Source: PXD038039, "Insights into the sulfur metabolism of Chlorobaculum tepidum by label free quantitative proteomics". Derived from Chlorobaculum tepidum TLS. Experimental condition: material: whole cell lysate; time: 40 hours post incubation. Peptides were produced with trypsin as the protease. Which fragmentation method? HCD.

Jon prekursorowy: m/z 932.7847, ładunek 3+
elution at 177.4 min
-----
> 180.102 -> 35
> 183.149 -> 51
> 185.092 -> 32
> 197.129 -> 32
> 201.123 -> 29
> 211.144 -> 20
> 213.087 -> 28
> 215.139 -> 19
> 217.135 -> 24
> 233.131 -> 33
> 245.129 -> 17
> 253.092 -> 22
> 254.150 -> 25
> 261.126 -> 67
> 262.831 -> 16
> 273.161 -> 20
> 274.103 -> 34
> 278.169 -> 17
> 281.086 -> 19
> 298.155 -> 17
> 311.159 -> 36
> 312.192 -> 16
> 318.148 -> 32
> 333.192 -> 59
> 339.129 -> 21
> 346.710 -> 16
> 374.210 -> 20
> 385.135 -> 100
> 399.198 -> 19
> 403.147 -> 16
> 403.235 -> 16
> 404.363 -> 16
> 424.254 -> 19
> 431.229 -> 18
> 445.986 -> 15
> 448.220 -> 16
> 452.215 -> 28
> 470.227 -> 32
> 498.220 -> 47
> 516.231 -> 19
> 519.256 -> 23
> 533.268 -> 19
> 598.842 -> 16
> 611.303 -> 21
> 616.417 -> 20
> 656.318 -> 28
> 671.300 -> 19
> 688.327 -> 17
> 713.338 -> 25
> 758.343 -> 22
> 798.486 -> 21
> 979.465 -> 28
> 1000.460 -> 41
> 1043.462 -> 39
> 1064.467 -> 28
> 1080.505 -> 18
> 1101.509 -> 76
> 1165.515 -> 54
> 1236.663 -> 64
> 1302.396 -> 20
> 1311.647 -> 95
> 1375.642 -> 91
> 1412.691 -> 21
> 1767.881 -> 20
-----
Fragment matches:
- 333.192: y(2) +WK
- 448.220: y(3) +D
- 519.256: y(4) +A
- 656.318: y(5) +H
- 713.338: y(6) +G
- 1064.467: y(9) +GFM[Oxidation]
- 1165.515: y(10) +T
- 1375.642: y(12) +PL
- 688.327: y(12)²⁺
- 403.147: b(4)
- 516.231: b(5) +L
- 1000.460: y(9)-CH4SO
- 1101.509: y(10)-CH4SO
- 1311.647: y(12)-CH4SO
- 1412.691: y(13)-CH4SO
- 213.087: b(2)-H2O
- 385.135: b(4)-H2O
- 498.220: b(5)-H2O
- 611.303: b(6)-H2O
- 758.343: b(7)-H2O
- 274.103: int TGD
- 312.192: int TPL
- 318.148: int M[Oxidation]LG
- 374.210: int LIM[Oxidation]
Best hit: ETGDLIM[Oxidation]LGIGGFTPLTGFM[Oxidation]GHADWK
Confidence: 0.90
Also possible: nothing close
Mods: oxidation on M7 and oxidation on M20 | Calculated monoisotopic mass: 2795.3299 Da | Precursor error: +0.9 ppm | Bonds covered: 10 of 25 | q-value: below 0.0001 | Source protein: Sulfate adenylyltransferase (sat, Q8KE30) | Protein positions: 42-67 | Organism: Chlorobaculum tepidum | Precursor neutral mass: 2795.332 Da | Stretches of unproven order: E1-D4, I6-T14, P15-L16, G18-M20, W25-K26